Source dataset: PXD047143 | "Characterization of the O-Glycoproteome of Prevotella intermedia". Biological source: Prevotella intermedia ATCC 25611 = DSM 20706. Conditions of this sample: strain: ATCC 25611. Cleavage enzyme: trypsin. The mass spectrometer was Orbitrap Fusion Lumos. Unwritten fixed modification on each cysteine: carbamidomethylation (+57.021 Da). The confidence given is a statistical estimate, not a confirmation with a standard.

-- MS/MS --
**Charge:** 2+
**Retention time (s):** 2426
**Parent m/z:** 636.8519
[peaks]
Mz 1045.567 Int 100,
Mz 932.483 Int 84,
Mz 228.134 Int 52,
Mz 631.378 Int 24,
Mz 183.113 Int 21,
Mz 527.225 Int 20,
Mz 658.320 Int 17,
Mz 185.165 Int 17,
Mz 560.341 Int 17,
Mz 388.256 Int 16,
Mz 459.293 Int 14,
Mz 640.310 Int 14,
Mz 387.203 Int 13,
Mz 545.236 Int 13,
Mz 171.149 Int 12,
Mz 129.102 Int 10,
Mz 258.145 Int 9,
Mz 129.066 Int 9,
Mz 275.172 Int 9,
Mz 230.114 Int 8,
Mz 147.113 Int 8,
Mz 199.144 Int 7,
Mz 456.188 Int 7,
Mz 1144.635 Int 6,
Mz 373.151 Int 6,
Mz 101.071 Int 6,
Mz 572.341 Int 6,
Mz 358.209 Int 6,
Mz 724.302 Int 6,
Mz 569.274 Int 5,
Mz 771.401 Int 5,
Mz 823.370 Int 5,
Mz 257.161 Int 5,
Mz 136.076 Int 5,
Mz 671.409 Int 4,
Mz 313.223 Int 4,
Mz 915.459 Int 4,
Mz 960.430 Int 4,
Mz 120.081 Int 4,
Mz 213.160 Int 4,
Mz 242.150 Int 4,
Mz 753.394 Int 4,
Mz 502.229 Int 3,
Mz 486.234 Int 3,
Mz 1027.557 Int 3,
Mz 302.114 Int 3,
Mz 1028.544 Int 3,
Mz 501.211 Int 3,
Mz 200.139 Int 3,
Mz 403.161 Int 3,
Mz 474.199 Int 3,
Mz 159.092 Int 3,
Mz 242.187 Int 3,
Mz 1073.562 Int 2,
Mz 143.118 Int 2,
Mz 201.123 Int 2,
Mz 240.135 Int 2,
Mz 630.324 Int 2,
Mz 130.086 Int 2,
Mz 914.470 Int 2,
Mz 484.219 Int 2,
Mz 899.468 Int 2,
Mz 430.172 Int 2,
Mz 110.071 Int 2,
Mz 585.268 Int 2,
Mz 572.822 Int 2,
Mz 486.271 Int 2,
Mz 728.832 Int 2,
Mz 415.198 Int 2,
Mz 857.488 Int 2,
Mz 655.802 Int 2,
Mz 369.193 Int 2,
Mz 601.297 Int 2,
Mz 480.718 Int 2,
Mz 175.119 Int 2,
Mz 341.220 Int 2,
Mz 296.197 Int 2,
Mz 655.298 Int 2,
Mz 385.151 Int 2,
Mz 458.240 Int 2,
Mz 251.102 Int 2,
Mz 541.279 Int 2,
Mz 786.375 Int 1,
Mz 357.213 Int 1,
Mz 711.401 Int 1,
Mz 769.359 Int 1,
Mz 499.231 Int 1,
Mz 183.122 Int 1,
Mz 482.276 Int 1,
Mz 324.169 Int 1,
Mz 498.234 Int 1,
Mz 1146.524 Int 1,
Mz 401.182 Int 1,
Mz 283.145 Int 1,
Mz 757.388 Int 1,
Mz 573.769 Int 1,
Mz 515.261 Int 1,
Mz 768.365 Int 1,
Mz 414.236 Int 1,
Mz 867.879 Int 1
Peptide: GAVID[Dehydrated]GFATALQK (strong, 85%)
Formula: C58H93N15O17 | Intensity explained: 62% | Cleavages seen: 9 of 12 | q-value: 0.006 | Neutral mass: 1271.689 Da
Matched peaks: 101.071: a2, 120.081: F immonium, 129.066: b2, 129.102: y1-H2O, 130.086: y1-NH3, 147.113: y1, 185.165: VI-CO internal, 200.139: a3, 213.160: VI internal, 228.134: b3, 242.150: LQ internal, 257.161: y2-H2O, 258.145: y2-NH3, 275.172: y2, 302.114: D[Dehydrated]GF internal, 313.223: a4, 341.220: b4, 357.213: ATAL internal, 373.151: D[Dehydrated]GFA internal, 388.256: y3, 414.236: TALQ internal, 415.198: ID[Dehydrated]GF internal, 459.293: y4, 560.341: y5, 572.822: y11^2, 631.378: y6, 914.470: y9-H2O, 915.459: y9-NH3, 932.483: y9, 1027.557: y10-H2O, 1028.544: y10-NH3, 1045.567: y10, 1144.635: y11